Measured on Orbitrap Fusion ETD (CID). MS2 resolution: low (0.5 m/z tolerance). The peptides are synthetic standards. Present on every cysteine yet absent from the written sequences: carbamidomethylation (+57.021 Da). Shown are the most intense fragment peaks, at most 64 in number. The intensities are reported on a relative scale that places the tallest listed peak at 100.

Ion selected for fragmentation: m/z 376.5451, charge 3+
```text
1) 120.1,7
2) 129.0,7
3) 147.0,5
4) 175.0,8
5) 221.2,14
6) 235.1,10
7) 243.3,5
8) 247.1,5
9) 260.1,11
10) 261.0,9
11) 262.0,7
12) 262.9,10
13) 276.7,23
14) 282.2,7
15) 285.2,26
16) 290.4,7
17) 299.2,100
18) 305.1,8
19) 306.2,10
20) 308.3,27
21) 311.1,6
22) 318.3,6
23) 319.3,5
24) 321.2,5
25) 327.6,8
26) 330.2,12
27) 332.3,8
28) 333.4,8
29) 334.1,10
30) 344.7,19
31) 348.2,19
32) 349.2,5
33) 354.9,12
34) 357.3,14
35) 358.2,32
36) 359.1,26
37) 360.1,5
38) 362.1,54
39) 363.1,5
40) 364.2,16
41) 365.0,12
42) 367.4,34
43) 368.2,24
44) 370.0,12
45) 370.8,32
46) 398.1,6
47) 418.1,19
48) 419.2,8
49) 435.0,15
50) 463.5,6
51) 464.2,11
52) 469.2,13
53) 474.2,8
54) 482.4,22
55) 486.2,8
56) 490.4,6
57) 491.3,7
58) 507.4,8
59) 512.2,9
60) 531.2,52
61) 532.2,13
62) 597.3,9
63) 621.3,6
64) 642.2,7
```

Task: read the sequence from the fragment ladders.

The precursor is at m/z 376.5451, its charge is 3+, and its neutral mass is 1126.613 Da.

y series, C-terminal end first, starting from the mass of water plus a proton (19.018):
y1 147.0: +128.0 = K/Q
y2 260.1: +113.1 = L/I
y4 474.2: +214.1 = perhaps D + V, or L/I + T (order unknown)
y5 531.2: +57.0 = G
The last y ion falls 596.4 short of MH+, which corresponds to a gap of unknown composition

Series: b; read from: N-terminus; start: a proton (1.007):
b2 285.2: +284.2 = perhaps F + H, or H + M(+15.99), or K/Q + R (order unknown)
b3 398.1: +112.9 = L/I
b4 469.2: +71.1 = A
b5 597.3: +128.1 = K/Q

These steps get as far as [284.2]LA(K/Q)G[214.1]L(K/Q), leaving the gaps open. Leu and Ile weigh the same, so both are written L.

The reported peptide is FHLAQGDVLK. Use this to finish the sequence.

FH weighs 284.127, for the gap of 284.2.
DV weighs 214.095, for the gap of 214.1.
Peptide mass: 1126.613 Da (calculated).

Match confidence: 99%
Peaks accounted for: 147.0 y1, 260.1 y2, 474.2 y4, 531.2 y5, 330.2 y6 2+, 285.2 b2, 398.1 b3, 469.2 b4, 235.1 b4 2+, 597.3 b5, 299.2 b5 2+, 435.0 b8 2+, 129.0 y1-H2O, 370.8 precursor-H2O 3+, 532.2 y5 isotope